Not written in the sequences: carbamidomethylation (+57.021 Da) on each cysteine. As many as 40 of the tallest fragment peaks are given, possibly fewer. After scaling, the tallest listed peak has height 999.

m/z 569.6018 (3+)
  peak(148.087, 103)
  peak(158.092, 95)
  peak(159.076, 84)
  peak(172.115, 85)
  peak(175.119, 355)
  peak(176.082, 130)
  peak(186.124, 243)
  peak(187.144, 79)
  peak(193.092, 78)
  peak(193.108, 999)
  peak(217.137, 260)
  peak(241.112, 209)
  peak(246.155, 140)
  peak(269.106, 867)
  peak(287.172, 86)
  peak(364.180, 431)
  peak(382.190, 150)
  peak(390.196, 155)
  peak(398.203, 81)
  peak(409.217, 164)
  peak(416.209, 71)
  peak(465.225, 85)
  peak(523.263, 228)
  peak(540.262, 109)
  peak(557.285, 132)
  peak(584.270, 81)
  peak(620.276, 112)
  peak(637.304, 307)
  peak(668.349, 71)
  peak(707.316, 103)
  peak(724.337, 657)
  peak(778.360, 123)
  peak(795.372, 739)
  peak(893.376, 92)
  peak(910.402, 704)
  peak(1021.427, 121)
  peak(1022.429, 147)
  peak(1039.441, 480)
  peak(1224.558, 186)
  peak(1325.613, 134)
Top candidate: HMITGKEDASNNYAR
Estimated probability: 99%
Mods: none; Precursor mass error: -0.4 ppm; Explained intensity: 77%; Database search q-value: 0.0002; Protein match: Tubulin alpha chain (MMYC01_202295, A0A175W8P0); Organism: Madurella mycetomatis; Specificity: one end was not made by the enzyme; Order not fixed by the main ion series: H1-M2
Ions assigned:
- 175.119: y1
- 246.155: y2
- 409.217: y3
- 523.263: y4
- 637.304: y5
- 724.337: y6
- 795.372: y7
- 910.402: y8
- 1039.441: y9
- 584.270: y10(2+)
- 1224.558: y11
- 1325.613: y12
- 269.106: b2
- 382.190: b3
- 540.262: b5
- 668.349: b6
- 158.092: y1-NH3
- 620.276: y5-NH3
- 707.316: y6-NH3
- 893.376: y8-NH3
- 1021.427: y9-H2O
- 364.180: b3-H2O
- 465.225: b4-H2O
- 390.196: b7-H2O(2+)
- 241.112: a2
- 159.076: internal TG
- 186.124: internal GK
- 287.172: internal TGK
- 1022.429: y9-H2O+i

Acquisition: Origin (species): Madurella mycetomatis. The sample: strain: MM55; material: mycelia; treatment: iron limitation; time: 7 days; medium: iron-deplete yeast nitrogen base with glucose and glutamine, pH 6.5; extract: SDS lysate, FASP tryptic digest. enzyme=trypsin. For these measurements the instrument was Q Exactive and fragmentation was done by HCD.